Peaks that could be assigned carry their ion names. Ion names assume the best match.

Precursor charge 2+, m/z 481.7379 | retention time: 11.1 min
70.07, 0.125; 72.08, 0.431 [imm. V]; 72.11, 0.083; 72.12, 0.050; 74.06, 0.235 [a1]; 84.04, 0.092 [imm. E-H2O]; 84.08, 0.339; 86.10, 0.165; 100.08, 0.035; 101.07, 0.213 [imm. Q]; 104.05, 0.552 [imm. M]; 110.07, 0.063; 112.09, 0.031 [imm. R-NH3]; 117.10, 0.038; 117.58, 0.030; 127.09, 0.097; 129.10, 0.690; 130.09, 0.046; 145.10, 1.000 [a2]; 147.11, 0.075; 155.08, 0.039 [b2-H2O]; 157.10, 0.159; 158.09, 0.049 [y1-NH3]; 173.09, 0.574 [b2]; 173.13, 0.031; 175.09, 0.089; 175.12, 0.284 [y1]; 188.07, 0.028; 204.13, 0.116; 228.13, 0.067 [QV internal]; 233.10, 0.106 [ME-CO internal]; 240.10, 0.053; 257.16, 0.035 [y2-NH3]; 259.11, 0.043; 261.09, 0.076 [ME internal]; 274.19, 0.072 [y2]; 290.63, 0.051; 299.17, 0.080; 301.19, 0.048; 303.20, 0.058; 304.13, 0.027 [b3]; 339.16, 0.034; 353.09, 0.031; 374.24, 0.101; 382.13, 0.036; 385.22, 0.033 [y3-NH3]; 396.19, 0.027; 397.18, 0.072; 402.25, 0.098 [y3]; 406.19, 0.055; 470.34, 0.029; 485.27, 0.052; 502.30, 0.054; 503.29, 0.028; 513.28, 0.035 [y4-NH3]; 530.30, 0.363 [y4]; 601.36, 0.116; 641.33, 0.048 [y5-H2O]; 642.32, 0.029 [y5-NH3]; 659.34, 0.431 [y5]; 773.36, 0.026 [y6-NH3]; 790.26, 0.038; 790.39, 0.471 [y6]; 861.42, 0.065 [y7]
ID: TAMEQQVR 0.99
PTMs: none
Chemical formula: C38H67N13O14S
Calculated mass: 961.4651 Da
Error: -4.0 ppm
Intensity explained: 63%
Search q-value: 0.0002
Species: Nitrospira moscoviensis
Observed mass: 961.461 Da
Residues the ladder does not order: none

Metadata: The sample derives from Nitrospira moscoviensis. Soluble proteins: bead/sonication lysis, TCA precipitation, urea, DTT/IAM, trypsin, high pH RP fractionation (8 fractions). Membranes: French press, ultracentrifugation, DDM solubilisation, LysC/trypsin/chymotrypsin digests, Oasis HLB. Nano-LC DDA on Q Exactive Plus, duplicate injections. Experimental condition: run type: fraction series; strain: M-1; genome: NZ_CP011801.1; material: cells; medium: NOB mineral salts medium with nitrite; setting: membrane bioreactor, steady state; extract: soluble protein fraction, high pH reversed-phase fractionated; fraction: high pH fraction 2. The proteins underwent trypsin digestion.